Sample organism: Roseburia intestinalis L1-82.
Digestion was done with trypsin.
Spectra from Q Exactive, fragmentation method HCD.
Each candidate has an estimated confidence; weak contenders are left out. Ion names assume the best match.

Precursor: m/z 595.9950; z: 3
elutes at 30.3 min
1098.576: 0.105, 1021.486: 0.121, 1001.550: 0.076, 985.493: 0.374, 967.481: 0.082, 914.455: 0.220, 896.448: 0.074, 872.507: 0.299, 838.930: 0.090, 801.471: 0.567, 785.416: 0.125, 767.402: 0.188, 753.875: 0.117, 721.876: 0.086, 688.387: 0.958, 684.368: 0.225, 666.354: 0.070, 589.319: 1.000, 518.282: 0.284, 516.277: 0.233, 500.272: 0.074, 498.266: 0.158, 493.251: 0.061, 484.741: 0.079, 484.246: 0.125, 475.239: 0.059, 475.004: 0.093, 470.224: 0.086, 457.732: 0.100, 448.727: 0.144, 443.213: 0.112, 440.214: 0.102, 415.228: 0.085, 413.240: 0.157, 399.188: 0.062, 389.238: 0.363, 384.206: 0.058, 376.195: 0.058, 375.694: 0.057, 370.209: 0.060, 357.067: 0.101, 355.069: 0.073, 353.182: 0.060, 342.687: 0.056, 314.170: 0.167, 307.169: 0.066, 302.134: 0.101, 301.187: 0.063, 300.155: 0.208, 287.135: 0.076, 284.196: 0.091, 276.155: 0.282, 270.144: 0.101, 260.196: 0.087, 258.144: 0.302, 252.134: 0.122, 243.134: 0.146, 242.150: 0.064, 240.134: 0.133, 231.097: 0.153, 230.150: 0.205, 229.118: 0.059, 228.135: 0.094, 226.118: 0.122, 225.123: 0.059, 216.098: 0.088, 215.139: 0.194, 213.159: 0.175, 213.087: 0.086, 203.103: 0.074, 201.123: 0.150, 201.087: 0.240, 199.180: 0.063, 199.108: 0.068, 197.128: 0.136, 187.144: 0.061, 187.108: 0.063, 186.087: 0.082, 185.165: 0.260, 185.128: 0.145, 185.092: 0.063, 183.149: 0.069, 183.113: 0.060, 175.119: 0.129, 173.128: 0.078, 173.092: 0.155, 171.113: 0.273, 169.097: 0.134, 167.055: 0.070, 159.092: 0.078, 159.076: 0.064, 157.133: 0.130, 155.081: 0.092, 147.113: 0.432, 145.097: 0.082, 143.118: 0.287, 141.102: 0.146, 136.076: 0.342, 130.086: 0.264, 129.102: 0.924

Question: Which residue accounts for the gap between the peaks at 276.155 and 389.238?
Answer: The residue mass of leucine or isoleucine (L/I) is 113.084, which matches the gap of 113.083.

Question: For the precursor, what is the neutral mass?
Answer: 1784.963 Da, found by subtracting 1.00728 from the m/z and multiplying the difference by 3.

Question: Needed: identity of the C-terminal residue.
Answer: The residue is lysine (K).

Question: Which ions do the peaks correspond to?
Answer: 129.102 [y1-H2O], 130.086 [y1-NH3], 141.102 [int. PA-CO], 143.118 [int. VA-CO], 145.097 [int. AT-CO], 147.113 [y1], 155.081 [int. AT-H2O], 157.133 [int. AL-CO], 169.097 [int. PA], 171.113 [int. VA], 173.092 [int. AT], 185.128 [int. AL], 185.165 [int. LV-CO], 186.087 [int. AN], 199.108 [int. TP], 201.087 [int. EA], 203.103 [int. TE-CO], 213.087 [int. TE-H2O], 213.159 [int. LV], 215.139 [int. EL-CO], 216.098 [int. NT], 225.123 [int. EL-H2O], 230.150 [b2], 231.097 [int. TE], 243.134 [int. EL], 252.134 [int. TPA-H2O], 258.144 [y2-H2O], 270.144 [int. TPA], 276.155 [y2], 284.196 [int. ALV], 287.135 [int. ANT], 300.155 [int. VAE], 301.187 [b3], 302.134 [int. ATE], 307.169 [b6++], 314.170 [int. EAL], 342.687 [b7++], 384.206 [b8-H2O++], 389.238 [y3], 399.188 [int. PATE], 413.240 [int. EALV], 415.228 [b4], 443.213 [int. AELE], 448.727 [b9-H2O++], 457.732 [b9++], 470.224 [int. PATEA], 484.246 [b10-H2O++], 484.741 [b10-NH3++], 493.251 [b10++], 498.266 [b5-H2O], 500.272 [y4-H2O], 516.277 [b5], 518.282 [y4], 589.319 [y5], 666.354 [b7-H2O], 684.368 [b7], 688.387 [y6], 767.402 [b8-H2O], 785.416 [b8], 801.471 [y7], 872.507 [y8], 896.448 [b9-H2O], 914.455 [b9], 967.481 [b10-H2O], 985.493 [b10], 1001.550 [y9], 1098.576 [b11]

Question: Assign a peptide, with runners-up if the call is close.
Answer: TKANTPATEALVAELEK, probability 99%

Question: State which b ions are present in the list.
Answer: b2, b3, b4, b5, b6, b7, b8, b9, b10 and b11.